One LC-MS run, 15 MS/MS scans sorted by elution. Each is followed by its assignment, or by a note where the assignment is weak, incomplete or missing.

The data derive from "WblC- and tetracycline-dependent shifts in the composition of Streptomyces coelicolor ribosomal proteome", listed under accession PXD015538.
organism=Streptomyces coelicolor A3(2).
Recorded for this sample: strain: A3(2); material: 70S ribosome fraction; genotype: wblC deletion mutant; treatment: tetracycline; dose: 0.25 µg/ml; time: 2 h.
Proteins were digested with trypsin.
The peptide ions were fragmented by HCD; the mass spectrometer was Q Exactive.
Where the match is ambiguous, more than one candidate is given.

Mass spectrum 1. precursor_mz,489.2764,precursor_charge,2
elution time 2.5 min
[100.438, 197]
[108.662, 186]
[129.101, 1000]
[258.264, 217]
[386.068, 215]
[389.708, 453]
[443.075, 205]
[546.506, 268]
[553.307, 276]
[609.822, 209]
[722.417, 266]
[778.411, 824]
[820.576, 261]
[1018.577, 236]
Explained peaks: 389.708 [y(6)^2] | 553.307 [y(4)] | 778.411 [y(6)]
Top hit: KAPQYSKR
Certainty: 0.90
Not ruled out: none found
Precursor mass error: -7.3 ppm
Protein's organism: Streptomyces coelicolor
Order not fixed by the main ion series: K1-A2, P3-Q4, Y5-R8

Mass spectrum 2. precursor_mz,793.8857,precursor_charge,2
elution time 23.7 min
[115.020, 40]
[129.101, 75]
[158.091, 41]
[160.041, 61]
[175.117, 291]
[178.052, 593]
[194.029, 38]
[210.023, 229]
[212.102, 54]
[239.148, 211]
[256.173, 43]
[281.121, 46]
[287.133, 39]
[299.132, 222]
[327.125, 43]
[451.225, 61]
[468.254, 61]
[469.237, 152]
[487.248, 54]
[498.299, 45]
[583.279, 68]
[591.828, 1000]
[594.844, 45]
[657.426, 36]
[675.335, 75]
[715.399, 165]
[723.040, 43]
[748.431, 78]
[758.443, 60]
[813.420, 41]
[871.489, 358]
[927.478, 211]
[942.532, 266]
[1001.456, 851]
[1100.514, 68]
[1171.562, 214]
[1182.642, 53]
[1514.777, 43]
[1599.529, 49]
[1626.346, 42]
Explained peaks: 158.091 [y(1)-NH3] | 175.117 [y(1)] | 299.132 [b(4)-H2O] | 327.125 [internal PND] | 469.237 [b(6)-H2O] | 487.248 [b(6)] | 675.335 [y(6)] | 1001.456 [y(9)] | 1100.514 [y(10)] | 1171.562 [y(11)]
Top hit: SGATVAVPNDTVNEGR
Certainty: 0.90
Not ruled out: none found
Precursor mass error: -8.0 ppm
Protein's organism: Streptomyces coelicolor
Order not fixed by the main ion series: S1-V5, P8-D10, T11-G15

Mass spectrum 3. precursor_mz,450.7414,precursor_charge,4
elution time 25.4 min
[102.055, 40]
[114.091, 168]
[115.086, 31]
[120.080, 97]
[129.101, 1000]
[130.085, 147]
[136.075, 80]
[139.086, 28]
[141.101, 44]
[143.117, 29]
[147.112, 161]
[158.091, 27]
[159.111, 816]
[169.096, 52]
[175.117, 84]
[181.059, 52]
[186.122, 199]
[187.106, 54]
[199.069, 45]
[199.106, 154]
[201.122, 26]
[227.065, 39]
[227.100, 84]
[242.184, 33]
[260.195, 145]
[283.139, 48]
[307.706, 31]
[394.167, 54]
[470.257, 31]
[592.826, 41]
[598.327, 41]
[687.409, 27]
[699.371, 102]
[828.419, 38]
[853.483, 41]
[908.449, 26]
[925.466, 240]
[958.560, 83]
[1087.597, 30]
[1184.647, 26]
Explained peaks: 102.055 [E immonium] | 129.101 [y(1)-H2O] | 130.085 [y(1)-NH3] | 147.112 [y(1)] | 159.111 [a(2)] | 169.096 [b(2)-H2O] | 187.106 [b(2)] | 242.184 [y(2)-H2O] | 260.195 [y(2)] | 592.826 [y(11)^2] | 687.409 [y(6)] | 958.560 [y(9)] | 1087.597 [y(10)] | 1184.647 [y(11)]
Top hit: SVEDGKPETGIVRGDLK
Certainty: 0.90
Not ruled out: none found
Precursor mass error: -3.3 ppm
Protein's organism: Streptomyces coelicolor
Order not fixed by the main ion series: S1-V2, E3-K6, T9-I11, V12-D15

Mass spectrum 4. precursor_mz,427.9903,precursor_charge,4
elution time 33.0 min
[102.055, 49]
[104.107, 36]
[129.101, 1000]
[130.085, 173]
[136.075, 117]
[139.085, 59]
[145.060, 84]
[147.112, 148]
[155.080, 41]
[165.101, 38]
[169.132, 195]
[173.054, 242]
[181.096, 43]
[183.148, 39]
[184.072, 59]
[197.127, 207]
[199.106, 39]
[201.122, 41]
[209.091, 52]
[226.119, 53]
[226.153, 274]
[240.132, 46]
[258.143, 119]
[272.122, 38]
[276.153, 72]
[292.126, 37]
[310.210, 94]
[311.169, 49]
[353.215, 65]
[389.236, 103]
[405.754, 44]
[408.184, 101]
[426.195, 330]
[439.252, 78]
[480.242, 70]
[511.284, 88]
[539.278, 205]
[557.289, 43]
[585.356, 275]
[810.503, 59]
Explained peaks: 102.055 [a(1)] | 129.101 [y(1)-H2O] | 130.085 [y(1)-NH3] | 147.112 [y(1)] | 226.119 [internal GAP] | 258.143 [y(2)-H2O] | 272.122 [internal VDG] | 276.153 [y(2)] | 310.210 [internal PVL] | 311.169 [b(3)-H2O] | 389.236 [y(3)] | 405.754 [y(7)^2] | 426.195 [b(4)-H2O] | 439.252 [internal PVLE] | 539.278 [b(5)-H2O] | 557.289 [b(5)] | 585.356 [y(5)] | 810.503 [y(7)]
Top hit: EAKDLVDGAPKPVLEK
Certainty: 0.90
Not ruled out: none found
Precursor mass error: -5.0 ppm
Protein's organism: Streptomyces coelicolor
Order not fixed by the main ion series: E1-L5, V6-A9, P10-K11, P12-V13

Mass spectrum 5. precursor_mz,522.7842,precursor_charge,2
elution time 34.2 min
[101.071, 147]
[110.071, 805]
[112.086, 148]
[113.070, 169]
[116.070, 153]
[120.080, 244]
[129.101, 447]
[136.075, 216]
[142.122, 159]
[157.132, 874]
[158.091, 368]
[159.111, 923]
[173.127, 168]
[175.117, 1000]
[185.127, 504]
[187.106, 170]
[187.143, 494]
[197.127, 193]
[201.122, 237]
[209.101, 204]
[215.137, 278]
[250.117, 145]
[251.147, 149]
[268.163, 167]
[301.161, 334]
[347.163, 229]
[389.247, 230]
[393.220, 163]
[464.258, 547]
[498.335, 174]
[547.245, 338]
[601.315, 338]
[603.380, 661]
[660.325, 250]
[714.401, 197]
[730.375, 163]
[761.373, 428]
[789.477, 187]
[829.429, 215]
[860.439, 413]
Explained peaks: 112.086 [R-NH3 immonium] | 157.132 [a(2)] | 158.091 [y(1)-NH3] | 175.117 [y(1)] | 185.127 [b(2)] | 347.163 [y(3)] | 547.245 [y(5)] | 660.325 [y(6)] | 761.373 [y(7)] | 860.439 [y(8)]
Top hit: AIVTLAEGDR
Certainty: 0.99
Not ruled out: none found
Precursor mass error: -7.0 ppm
Protein's organism: Streptomyces coelicolor
Order not fixed by the main ion series: A1-I2, A6-E7, G8-D9

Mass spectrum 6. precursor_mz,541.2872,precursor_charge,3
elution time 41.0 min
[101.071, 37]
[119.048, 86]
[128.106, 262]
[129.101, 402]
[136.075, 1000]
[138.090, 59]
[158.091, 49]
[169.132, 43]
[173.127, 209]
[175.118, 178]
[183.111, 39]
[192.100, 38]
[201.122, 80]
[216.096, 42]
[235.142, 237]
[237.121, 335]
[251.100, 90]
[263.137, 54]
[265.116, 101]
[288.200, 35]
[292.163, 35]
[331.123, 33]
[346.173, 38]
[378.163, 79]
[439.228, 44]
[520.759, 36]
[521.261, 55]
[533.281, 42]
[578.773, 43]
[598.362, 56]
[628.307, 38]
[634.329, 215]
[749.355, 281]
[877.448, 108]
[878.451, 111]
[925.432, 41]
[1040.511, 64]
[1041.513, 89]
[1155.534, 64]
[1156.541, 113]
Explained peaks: 101.071 [Q immonium] | 158.091 [y(1)-NH3] | 175.118 [y(1)] | 598.362 [y(6)] | 925.432 [b(8)]
Top hit: RPQLDDAEVPVVGAR
Certainty: 0.60
Not ruled out: none found

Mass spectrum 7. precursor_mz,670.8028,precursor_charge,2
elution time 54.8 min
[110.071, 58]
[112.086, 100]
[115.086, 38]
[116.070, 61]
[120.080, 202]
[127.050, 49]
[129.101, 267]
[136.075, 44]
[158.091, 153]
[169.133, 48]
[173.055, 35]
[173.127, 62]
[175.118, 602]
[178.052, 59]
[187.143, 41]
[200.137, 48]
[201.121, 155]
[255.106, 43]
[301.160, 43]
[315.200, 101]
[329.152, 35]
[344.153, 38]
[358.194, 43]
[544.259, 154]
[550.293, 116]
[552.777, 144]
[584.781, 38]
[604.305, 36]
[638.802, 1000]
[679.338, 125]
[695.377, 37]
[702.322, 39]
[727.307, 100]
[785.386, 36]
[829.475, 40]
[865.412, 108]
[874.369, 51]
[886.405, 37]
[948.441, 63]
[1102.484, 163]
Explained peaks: 112.086 [R-NH3 immonium] | 120.080 [F immonium] | 158.091 [y(1)-NH3] | 173.055 [b(2)] | 175.118 [y(1)] | 301.160 [a(3)] | 329.152 [b(3)] | 550.293 [y(4)] | 552.777 [y(8)-CH4SO^2] | 584.781 [y(8)^2] | 638.802 [parent-CH4SO^2] | 679.338 [y(5)] | 727.307 [b(6)-CH4SO] | 865.412 [y(6)] | 1102.484 [b(9)-CH4SO]
Top hit: GDRM(+15.99)WEFLDR
Certainty: 0.99
Not ruled out: none found
Precursor mass error: -5.1 ppm
Protein's organism: Streptomyces coelicolor
Order not fixed by the main ion series: G1-D2, F7-D9

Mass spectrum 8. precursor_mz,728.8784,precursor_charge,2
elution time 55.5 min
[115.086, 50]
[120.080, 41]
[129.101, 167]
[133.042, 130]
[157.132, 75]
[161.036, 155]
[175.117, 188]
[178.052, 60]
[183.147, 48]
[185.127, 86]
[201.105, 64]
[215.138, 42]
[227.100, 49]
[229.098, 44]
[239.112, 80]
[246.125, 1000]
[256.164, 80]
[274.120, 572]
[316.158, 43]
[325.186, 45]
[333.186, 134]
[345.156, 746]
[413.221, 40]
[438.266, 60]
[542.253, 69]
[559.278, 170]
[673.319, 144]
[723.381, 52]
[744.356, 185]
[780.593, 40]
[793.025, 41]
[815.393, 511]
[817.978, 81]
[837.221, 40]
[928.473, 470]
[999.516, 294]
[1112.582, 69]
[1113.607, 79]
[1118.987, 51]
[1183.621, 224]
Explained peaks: 133.042 [a(1)] | 157.132 [internal IA-CO] | 175.117 [y(1)] | 185.127 [internal IA] | 227.100 [internal PE] | 246.125 [a(2)] | 256.164 [internal ALA] | 274.120 [b(2)] | 316.158 [y(3)-NH3] | 333.186 [y(3)] | 345.156 [b(3)] | 542.253 [y(5)-NH3] | 559.278 [y(5)] | 673.319 [y(6)] | 744.356 [y(7)] | 815.393 [y(8)] | 928.473 [y(9)] | 999.516 [y(10)] | 1112.582 [y(11)] | 1183.621 [y(12)]
Top hit: C(+57.02)IALALAANPETGR
Certainty: 0.99
Not ruled out: none found
Precursor mass error: -5.6 ppm
Protein's organism: Streptomyces coelicolor
Order not fixed by the main ion series: C1-I2, P10-E11, T12-G13

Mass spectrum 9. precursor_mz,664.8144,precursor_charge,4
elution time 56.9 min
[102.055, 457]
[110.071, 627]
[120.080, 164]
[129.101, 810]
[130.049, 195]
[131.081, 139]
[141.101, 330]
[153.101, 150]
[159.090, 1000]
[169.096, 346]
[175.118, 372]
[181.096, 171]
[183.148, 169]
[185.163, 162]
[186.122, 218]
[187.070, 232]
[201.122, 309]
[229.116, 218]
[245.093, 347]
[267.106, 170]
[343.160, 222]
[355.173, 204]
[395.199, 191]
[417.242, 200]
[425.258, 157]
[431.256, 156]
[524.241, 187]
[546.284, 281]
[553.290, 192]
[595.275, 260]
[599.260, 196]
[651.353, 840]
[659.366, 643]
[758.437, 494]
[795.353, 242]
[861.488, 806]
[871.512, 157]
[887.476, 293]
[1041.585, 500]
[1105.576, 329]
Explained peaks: 102.055 [E immonium] | 110.071 [H immonium] | 131.081 [a(2)] | 141.101 [internal PA-CO] | 159.090 [W immonium] | 169.096 [internal PA] | 175.118 [y(1)] | 187.070 [internal GE] | 245.093 [internal PM(+15.99)] | 267.106 [internal HE] | 355.173 [internal PAW] | 395.199 [b(4)] | 425.258 [y(3)] | 524.241 [b(5)] | 553.290 [y(9)^2] | 595.275 [b(6)] | 599.260 [internal PAWPM(+15.99)] | 651.353 [y(5)] | 795.353 [b(8)] | 861.488 [y(7)] | 1105.576 [y(9)]
Top hit: SAVHEAAEESGEPAWPM(+15.99)PLPEHLR
Certainty: 0.90
Not ruled out: none found
Precursor mass error: -3.9 ppm
Protein's organism: Streptomyces coelicolor
Order not fixed by the main ion series: S1-H4, A7-E8, E9-W15, P16-M17, P18-L19, P20-E21, H22-L23

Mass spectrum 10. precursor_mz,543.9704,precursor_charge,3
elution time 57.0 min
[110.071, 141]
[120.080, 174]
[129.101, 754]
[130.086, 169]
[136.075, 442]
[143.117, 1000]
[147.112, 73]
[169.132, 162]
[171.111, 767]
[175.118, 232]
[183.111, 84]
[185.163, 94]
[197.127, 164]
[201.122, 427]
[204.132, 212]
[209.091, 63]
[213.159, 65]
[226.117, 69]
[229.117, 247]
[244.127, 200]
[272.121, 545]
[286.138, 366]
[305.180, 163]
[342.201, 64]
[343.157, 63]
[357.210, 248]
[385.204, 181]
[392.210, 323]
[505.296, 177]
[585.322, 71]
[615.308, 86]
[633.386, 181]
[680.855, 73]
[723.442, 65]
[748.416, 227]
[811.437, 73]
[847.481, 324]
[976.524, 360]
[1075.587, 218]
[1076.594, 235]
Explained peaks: 129.101 [y(1)-H2O] | 130.086 [y(1)-NH3] | 143.117 [a(2)] | 147.112 [y(1)] | 171.111 [b(2)] | 183.111 [internal IS-H2O] | 185.163 [internal IV-CO] | 201.122 [internal IS] | 204.132 [y(2)] | 213.159 [internal IV] | 229.117 [internal DI] | 244.127 [internal DK] | 272.121 [internal VGD] | 286.138 [internal GDI] | 305.180 [y(3)] | 342.201 [internal IVE] | 343.157 [internal AVGD] | 357.210 [internal DKI] | 385.204 [internal VGDI] | 392.210 [y(4)] | 505.296 [y(5)] | 633.386 [y(6)] | 748.416 [y(7)] | 847.481 [y(8)] | 976.524 [y(9)] | 1075.587 [y(10)] | 1076.594 [y(10) 13C]
Top hit: VAVGDIVEVDKISTGK
Certainty: 0.99
Not ruled out: none found
Precursor mass error: -5.6 ppm
Protein's organism: Streptomyces coelicolor
Order not fixed by the main ion series: V1-A2, V3-I6

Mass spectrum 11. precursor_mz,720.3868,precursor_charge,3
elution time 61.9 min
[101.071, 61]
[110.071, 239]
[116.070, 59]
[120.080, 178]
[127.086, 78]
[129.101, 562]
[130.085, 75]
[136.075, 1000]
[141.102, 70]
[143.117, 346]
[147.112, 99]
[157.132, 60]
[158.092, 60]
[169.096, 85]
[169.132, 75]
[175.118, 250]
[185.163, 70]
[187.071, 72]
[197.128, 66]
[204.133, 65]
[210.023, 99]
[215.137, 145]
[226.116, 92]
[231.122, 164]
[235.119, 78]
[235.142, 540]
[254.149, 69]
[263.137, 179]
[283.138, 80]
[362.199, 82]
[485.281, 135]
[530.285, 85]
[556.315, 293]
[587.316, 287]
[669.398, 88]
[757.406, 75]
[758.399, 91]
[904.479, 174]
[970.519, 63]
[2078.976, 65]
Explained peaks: 110.071 [H immonium] | 120.080 [F immonium] | 129.101 [y(1)-H2O] | 130.085 [y(1)-NH3] | 136.075 [Y immonium] | 141.102 [internal PA-CO] | 147.112 [y(1)] | 169.096 [internal PA] | 187.071 [internal DA] | 197.128 [internal TI-H2O] | 204.133 [y(2)] | 215.137 [internal TI] | 226.116 [internal GPA] | 235.142 [a(2)] | 263.137 [b(2)] | 283.138 [internal GPAG] | 362.199 [y(4)] | 530.285 [y(6)] | 587.316 [y(7)] | 757.406 [y(9)] | 904.479 [y(10)]
Top hit: YVDAIDKHTIVFGIGPAGTGK
Certainty: 0.90
Not ruled out: none found
Precursor mass error: -1.7 ppm
Protein's organism: Streptomyces coelicolor
Order not fixed by the main ion series: Y1-V2, D3-V11, G13-I14, P16-A17, G18-T19

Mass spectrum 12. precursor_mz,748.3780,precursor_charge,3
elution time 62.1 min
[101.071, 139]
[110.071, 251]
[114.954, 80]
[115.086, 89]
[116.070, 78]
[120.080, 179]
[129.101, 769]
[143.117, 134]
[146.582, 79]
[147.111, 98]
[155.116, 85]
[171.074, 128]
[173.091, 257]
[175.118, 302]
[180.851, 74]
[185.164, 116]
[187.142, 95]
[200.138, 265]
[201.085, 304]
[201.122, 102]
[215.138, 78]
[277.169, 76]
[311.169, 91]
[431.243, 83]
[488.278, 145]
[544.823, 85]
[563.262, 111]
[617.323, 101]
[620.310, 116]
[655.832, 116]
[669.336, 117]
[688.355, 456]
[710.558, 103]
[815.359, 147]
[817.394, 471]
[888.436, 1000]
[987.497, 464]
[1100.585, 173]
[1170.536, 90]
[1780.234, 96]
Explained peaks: 101.071 [a(1)] | 173.091 [internal EA-CO] | 175.118 [y(1)] | 200.138 [internal AK] | 201.085 [internal EA] | 488.278 [y(4)] | 563.262 [b(11)-H2O^2] | 617.323 [y(5)] | 669.336 [b(13)-H2O^2] | 688.355 [y(6)] | 815.359 [b(8)] | 817.394 [y(7)] | 888.436 [y(8)] | 987.497 [y(9)] | 1100.585 [y(10)]
Top hit: QSDEARGAKEALVAEAEELAR
Certainty: 0.90
Not ruled out: none found
Precursor mass error: -3.0 ppm
Protein's organism: Streptomyces coelicolor
Order not fixed by the main ion series: Q1-A8, K9-A11, E18-A20

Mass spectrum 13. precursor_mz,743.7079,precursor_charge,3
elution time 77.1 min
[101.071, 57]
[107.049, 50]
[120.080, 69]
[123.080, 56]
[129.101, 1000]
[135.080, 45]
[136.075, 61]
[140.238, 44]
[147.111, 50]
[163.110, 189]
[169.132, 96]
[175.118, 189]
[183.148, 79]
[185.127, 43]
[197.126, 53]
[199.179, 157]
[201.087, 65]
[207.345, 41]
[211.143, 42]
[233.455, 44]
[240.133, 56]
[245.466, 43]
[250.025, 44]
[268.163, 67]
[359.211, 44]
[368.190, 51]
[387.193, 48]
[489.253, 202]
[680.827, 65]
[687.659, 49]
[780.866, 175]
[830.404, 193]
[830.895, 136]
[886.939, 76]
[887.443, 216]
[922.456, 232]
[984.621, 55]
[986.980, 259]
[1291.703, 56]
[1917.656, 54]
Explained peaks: 101.071 [a(2)] | 120.080 [b(3)-H2O^2] | 175.118 [y(1)] | 240.133 [b(3)-NH3] | 368.190 [b(4)-H2O] | 489.253 [y(3)] | 680.827 [y(11)^2] | 780.866 [y(13)^2] | 830.404 [y(14)^2] | 886.939 [y(15)^2] | 922.456 [y(16)^2] | 986.980 [y(17)^2]
Top hit: GAKEALVAEAEELARSDQWR
Certainty: 0.90
Not ruled out: none found
Precursor mass error: -7.5 ppm
Protein's organism: Streptomyces coelicolor
Order not fixed by the main ion series: G1-K3, A8-E9, A10-D17, Q18-W19

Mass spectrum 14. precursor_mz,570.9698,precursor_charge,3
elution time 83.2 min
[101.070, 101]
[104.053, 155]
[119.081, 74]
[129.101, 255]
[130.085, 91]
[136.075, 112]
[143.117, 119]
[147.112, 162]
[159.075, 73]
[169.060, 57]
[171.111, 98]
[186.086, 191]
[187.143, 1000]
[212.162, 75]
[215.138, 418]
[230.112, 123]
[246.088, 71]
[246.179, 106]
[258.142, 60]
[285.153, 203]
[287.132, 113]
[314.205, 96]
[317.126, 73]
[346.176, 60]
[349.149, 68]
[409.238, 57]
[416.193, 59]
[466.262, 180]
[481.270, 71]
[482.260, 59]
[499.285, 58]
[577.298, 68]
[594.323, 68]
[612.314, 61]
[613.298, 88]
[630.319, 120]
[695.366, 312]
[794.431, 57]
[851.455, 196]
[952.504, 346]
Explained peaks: 101.070 [Q immonium] | 104.053 [M immonium] | 129.101 [y(1)-H2O] | 130.085 [y(1)-NH3] | 136.075 [Y immonium] | 143.117 [internal VA-CO] | 147.112 [y(1)] | 159.075 [internal TG] | 171.111 [internal VA] | 186.086 [internal AN] | 187.143 [a(2)] | 215.138 [b(2)] | 230.112 [internal TQ] | 246.179 [y(2)] | 258.142 [internal TGV] | 285.153 [internal VAN] | 287.132 [internal TQG] | 314.205 [b(3)] | 349.149 [internal QGY] | 409.238 [y(3)] | 466.262 [y(4)] | 481.270 [b(5)-H2O] | 482.260 [b(5)-NH3] | 499.285 [b(5)] | 577.298 [y(5)-NH3] | 594.323 [y(5)] | 695.366 [y(6)] | 794.431 [y(7)] | 851.455 [y(8)] | 952.504 [y(9)]
Top hit: TLVANM(+15.99)ITGVTQGYVK
Certainty: 0.99
Not ruled out: none found
Precursor mass error: -8.5 ppm
Protein's organism: Streptomyces coelicolor
Order not fixed by the main ion series: T1-L2, A4-N5, M6-I7

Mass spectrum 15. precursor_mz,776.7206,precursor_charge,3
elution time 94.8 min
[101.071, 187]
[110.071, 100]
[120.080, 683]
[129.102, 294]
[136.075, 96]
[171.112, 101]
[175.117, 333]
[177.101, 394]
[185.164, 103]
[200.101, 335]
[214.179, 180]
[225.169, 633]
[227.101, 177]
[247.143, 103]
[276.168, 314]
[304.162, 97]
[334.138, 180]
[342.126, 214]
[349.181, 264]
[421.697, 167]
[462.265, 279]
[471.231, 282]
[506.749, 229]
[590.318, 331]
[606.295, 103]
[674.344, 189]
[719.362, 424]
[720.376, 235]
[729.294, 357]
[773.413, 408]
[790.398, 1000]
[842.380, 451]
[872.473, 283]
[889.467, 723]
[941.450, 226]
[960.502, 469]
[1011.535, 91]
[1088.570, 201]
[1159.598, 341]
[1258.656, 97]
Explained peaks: 101.071 [Q immonium] | 120.080 [F immonium] | 175.117 [y(1)] | 304.162 [y(2)] | 334.138 [b(3)] | 674.344 [y(5)] | 773.413 [y(6)] | 872.473 [y(7)]
Top hit: ADFVELPEDPETLVVEQIER
Certainty: 0.90
Not ruled out: none found
Precursor mass error: -5.7 ppm
Protein's organism: Streptomyces coelicolor
Order not fixed by the main ion series: A1-F3, V4-L13, E16-I18